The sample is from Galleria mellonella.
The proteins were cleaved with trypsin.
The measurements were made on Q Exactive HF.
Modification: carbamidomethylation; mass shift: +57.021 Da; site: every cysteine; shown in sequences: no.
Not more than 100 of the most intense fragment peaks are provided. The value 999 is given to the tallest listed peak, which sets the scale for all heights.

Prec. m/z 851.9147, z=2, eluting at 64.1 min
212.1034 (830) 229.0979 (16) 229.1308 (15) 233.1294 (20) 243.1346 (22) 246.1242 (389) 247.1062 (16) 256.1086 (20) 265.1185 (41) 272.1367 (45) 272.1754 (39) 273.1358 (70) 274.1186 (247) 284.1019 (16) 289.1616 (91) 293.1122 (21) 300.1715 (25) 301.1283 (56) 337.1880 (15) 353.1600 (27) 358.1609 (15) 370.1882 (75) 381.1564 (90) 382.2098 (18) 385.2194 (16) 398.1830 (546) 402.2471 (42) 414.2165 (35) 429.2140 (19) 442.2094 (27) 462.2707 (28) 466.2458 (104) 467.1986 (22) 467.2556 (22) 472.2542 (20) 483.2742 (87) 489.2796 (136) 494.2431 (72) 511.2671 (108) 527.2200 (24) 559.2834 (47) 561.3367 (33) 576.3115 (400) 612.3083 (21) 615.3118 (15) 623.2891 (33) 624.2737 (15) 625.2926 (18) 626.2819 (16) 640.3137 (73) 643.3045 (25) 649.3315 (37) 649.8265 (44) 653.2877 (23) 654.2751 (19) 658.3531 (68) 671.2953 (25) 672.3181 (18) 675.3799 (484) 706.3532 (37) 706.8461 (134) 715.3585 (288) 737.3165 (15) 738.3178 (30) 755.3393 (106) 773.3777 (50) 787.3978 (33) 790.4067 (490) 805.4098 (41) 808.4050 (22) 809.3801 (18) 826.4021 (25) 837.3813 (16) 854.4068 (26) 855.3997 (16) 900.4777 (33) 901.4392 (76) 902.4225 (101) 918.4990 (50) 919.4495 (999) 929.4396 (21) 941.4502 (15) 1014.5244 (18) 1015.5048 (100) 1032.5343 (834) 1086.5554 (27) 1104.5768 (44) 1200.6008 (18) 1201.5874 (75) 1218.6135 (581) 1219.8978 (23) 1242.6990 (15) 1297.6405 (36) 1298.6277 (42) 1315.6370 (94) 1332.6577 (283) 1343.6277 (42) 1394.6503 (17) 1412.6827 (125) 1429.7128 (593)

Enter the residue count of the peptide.
It has 14 residues.

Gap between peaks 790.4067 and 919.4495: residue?
Subtraction gives 129.0428, which matches the residue mass of glutamate (E) (129.0426).

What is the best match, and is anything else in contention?
  SWPNWLEDVSSIRN	almost certain, 99%

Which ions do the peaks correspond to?
- y(2), 289.1616
- y(3), 402.2471
- y(4), 489.2796
- y(5), 576.3115
- y(6), 675.3799
- y(7), 790.4067
- y(8), 919.4495
- y(9), 1032.5343
- y(10), 1218.6135
- y(11), 1332.6577
- y(12), 1429.7128
- y(12)^2, 715.3585
- y(13)^2, 808.4050
- b(2), 274.1186
- b(5), 671.2953
- y(2)-17, 272.1367
- y(3)-17, 385.2194
- y(4)-17, 472.2542
- y(5)-17, 559.2834
- y(6)-17, 658.3531
- y(7)-17, 773.3777
- y(8)-18, 901.4392
- y(8)-17, 902.4225
- y(9)-18, 1014.5244
- y(9)-17, 1015.5048
- y(10)-18, 1200.6008
- y(10)-17, 1201.5874
- y(11)-17, 1315.6370
- y(12)-17, 1412.6827
- y(12)-18^2, 706.3532
- y(12)-17^2, 706.8461
- b(2)-18, 256.1086
- b(3)-18, 353.1600
- b(5)-18, 653.2877
- b(5)-17, 654.2751
- a(2), 246.1242
- a(5), 643.3045
- int(PN), 212.1034
- int(LE), 243.1346
- int(WL-28), 272.1754
- int(NW-28), 273.1358
- int(WL), 300.1715
- int(NW), 301.1283
- int(LED), 358.1609
- int(WPN), 398.1830
- int(NWL), 414.2165
- int(WLE), 429.2140
- int(PNWL), 511.2671
- int(PNWLE), 640.3137
- int(PNWLED), 755.3393

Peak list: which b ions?
b2 and b5.

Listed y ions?
y2, y3, y4, y5, y6, y7, y8, y9, y10, y11, y12 and y13.